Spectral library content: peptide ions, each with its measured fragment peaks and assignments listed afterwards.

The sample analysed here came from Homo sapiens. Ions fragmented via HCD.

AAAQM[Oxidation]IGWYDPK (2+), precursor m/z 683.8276
110.072	3	?
115.087	8	a2
129.102	11	y1-H2O
130.086	3	y1-NH3
136.076	2	Y immonium
143.081	17	b2
147.113	9	y1
159.092	2	W immonium
169.097	4	?
175.119	2	?
183.076	3	?
195.076	2	?
200.103	14	internal-AQ
214.118	7	b3
219.080	2	?
226.154	11	y2-H2O
231.145	6	?
233.132	3	internal-M[Oxidation]I-CO
239.094	2	?
244.111	3	?
244.165	100	y2
259.074	3	?
260.197	3	?
261.126	3	internal-M[Oxidation]I
267.109	3	?
271.139	3	internal-AAQ
276.101	4	internal-QM[Oxidation]
278.149	4	?
295.109	2	?
299.134	2	?
318.148	5	internal-M[Oxidation]IG
330.111	2	?
342.176	5	b4
347.137	8	internal-AQM[Oxidation]
357.192	2	internal-IGW
359.027	2	?
359.193	9	y3
372.159	3	?
380.194	2	?
389.186	2	internal-QM[Oxidation]I
401.148	2	?
408.191	2	?
418.176	3	internal-AAQM[Oxidation]
424.255	4	?
425.213	2	b5-CH4SO
426.272	2	?
429.089	3	?
429.179	4	?
443.196	3	?
444.193	2	?
460.222	2	internal-AQM[Oxidation]I
472.186	3	b5-NH3
489.211	10	b5
509.238	2	?
513.241	2	y8(2+)
514.235	3	?
522.258	10	y4
531.262	2	?
538.300	4	b6-CH4SO
557.277	2	?
568.264	7	y9-H2O(2+)
574.301	2	a6
575.311	2	?
577.272	2	y9(2+)
595.260	3	?
595.771	4	?
602.295	4	b6
612.787	2	y10(2+)
613.292	2	y10(2+) iso1
615.257	4	?
635.283	6	?
649.367	2	?
651.829	2	prec-CH4SO(2+)
659.318	2	b7
690.344	2	?
703.336	2	?
708.333	9	y5
765.354	44	y6
782.311	6	?
790.448	3	?
791.380	6	?
828.368	2	b8-NH3
845.399	3	b8
878.440	23	y7
892.365	3	?
904.474	5	?
910.377	3	?
925.413	4	?
961.474	8	y8-CH4SO
981.416	3	?
1025.472	19	y8
1051.542	5	?
1059.493	4	b10-CH4SO
1072.517	2	?
1107.464	2	?
1123.499	2	b10
1136.504	4	y9-NH3
1153.535	3	y9
1160.559	2	?
1224.574	3	y10
Probability correct: 99%